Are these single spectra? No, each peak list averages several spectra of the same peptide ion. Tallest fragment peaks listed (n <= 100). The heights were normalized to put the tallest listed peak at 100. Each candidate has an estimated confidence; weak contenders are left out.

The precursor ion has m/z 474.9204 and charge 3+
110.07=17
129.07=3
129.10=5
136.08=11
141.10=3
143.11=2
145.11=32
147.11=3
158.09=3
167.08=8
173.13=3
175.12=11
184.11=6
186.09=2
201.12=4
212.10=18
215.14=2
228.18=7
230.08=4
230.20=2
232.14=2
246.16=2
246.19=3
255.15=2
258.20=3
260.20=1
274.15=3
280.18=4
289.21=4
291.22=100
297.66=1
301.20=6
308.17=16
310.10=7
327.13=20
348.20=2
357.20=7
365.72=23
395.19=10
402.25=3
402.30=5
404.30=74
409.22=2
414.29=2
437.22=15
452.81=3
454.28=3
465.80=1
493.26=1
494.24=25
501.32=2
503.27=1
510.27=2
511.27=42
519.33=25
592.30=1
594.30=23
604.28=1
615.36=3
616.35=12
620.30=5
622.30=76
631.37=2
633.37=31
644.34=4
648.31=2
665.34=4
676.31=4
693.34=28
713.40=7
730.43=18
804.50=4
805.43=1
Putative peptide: [iTRAQ4plex]-YEGQAPNDLK[iTRAQ4plex], probability 99%
Formula: C57[13C]6H99N15[15N]2O20
Calculated monoisotopic mass: 1421.7394 Da
Share of listed intensity explained: 75%
Marked peaks: {"y1": 291.22, "y2": 404.30, "y3": 519.33, "y4": 633.37, "y5": 730.43, "y5²⁺": 365.72, "b1": 308.17, "b2": 437.22, "b3": 494.24, "b4": 622.30, "b5": 693.34, "y3-H2O": 501.32, "y4-H2O": 615.36, "y4-NH3": 616.35, "y5-NH3": 713.40, "y5-NH3²⁺": 357.20, "b4-H2O": 604.28, "b5-NH3": 676.31, "a1": 280.18, "a2": 409.22, "a4": 594.30, "a5": 665.34, "int. GQ-CO": 158.09, "int. PN-CO": 184.11, "int. GQ": 186.09, "int. PN": 212.10, "int. ND": 230.08, "int. PND": 327.13, "Imm-Y": 136.08, "tag ion": 145.11}

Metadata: Organism: Plasmodium falciparum. Fragmentation | HCD.